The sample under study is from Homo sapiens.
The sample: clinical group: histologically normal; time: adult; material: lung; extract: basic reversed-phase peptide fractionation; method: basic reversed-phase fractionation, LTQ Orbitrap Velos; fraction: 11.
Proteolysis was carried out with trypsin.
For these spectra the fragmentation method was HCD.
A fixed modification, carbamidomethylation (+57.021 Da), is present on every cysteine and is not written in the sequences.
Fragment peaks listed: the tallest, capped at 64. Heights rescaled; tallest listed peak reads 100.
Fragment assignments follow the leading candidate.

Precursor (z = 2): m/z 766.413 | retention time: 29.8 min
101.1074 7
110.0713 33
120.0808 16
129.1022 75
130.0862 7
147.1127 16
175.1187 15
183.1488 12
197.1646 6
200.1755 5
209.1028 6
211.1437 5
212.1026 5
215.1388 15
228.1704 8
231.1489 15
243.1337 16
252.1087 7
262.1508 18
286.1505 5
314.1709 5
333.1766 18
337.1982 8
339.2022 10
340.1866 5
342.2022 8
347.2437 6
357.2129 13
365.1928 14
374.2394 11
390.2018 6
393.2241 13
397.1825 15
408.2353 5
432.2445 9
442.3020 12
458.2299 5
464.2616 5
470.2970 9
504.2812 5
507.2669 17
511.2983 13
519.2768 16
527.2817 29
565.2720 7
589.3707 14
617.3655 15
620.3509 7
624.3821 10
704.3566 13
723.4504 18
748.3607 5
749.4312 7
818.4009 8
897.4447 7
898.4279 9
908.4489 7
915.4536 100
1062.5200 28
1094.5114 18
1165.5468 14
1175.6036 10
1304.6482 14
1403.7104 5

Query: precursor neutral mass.
1530.811 Da, from (m/z − 1.00728) × 2.

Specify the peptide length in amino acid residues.
It contains 14 residues.

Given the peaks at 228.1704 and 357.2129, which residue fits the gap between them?
A residue mass of 129.0426, that of glutamate (E), matches the observed gap of 129.0425.

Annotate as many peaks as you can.
  147.1127 y_1 +K
  333.1766 y_3 +GE
  432.2445 y_4 +V
  519.2768 y_5 +S
  704.3566 y_7 +GQ
  818.4009 y_8 +N
  915.4536 y_9 +P
  458.2299 y_9^2
  1062.5200 y_10 +F
  1175.6036 y_11 +L
  1304.6482 y_12 +E
  1403.7104 y_13 +V
  228.1704 b_2 +KV
  357.2129 b_3 +E
  470.2970 b_4 +L
  617.3655 b_5 +F
  129.1022 y_1-18
  130.0862 y_1-17
  897.4447 y_9-18
  898.4279 y_9-17
  211.1437 b_2-17
  339.2022 b_3-18
  340.1866 b_3-17
  101.1074 a_1
  200.1755 a_2
  442.3020 a_4
  589.3707 a_5
  212.1026 int(PN)
  215.1388 int(EL-28)
  243.1337 int(EL)
  342.2022 int(VEL)
  390.2018 int(ELF)
  397.1825 int(PNGQ)
  120.0808 immonium F

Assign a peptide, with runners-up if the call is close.
KVELFPNGQSVGEK
ID confidence: secure, 99%

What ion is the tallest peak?
mz=915.4536; ion=y_9; description=the last 9 residues (PNGQSVGEK), charge 1+

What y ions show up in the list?
y1, y3, y4, y5, y7, y8, y9, y10, y11, y12 and y13.